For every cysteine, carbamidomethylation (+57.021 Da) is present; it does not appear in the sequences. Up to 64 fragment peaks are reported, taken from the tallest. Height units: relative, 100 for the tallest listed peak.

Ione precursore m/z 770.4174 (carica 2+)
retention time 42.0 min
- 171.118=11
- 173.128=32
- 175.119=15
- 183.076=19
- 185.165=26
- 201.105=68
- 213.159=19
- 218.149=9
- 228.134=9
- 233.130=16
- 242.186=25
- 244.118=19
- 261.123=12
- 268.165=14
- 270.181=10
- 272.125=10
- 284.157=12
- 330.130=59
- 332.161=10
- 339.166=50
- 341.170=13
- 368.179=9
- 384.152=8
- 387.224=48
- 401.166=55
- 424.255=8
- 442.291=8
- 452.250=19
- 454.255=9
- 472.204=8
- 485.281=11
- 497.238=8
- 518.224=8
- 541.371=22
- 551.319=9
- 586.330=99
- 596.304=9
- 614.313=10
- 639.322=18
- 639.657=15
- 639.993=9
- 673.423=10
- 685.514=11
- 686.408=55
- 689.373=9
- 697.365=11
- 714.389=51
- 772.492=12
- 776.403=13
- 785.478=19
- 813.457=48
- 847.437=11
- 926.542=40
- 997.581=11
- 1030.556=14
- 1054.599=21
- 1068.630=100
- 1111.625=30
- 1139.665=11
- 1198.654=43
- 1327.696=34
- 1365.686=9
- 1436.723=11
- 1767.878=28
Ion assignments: 686.408 is y6; 785.478 is y7 +V; 1068.630 is y10 +PSV; 1139.665 is y11 +A; 330.130 is b3 +(ac)-SAE; 401.166 is b4 +A; 472.204 is b5 +A; 242.186 is y2-H2O; 183.076 is b2-H2O; 272.125 is int AEA
Likeliest peptide: (ac)-SAEAAPSVVPESLLK
Confidence: 90%
Theoretical neutral mass: 1538.8192 Da
Precursor mass error: +0.7 ppm
Bond coverage: 5 of 14
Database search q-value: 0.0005
Neutral mass: 1538.820 Da

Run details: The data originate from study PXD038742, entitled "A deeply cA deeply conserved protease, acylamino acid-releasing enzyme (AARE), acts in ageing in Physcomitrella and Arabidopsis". The study examines the role of acylamino acid-releasing enzymes (AARE), proteases acting on oxidized proteins, in plant ageing in the moss Physcomitrella and in Arabidopsis. Proteomics here covers immunoprecipitations of Citrine-tagged PpAARE isoforms from Physcomitrella protonema to identify the tagged protein and its interaction partners, including other AARE isoforms. Protonema extracts; anti-GFP (GFP-Trap) immunoprecipitation of Citrine-tagged AARE; SDS-PAGE band excision or on-bead trypsin digestion, C18 StageTips; nanoLC-MS/MS on Orbitrap Q Exactive Plus; Mascot and MaxQuant label-free quantification. The sample: organism: Physcomitrella patens. The digestion used trypsin.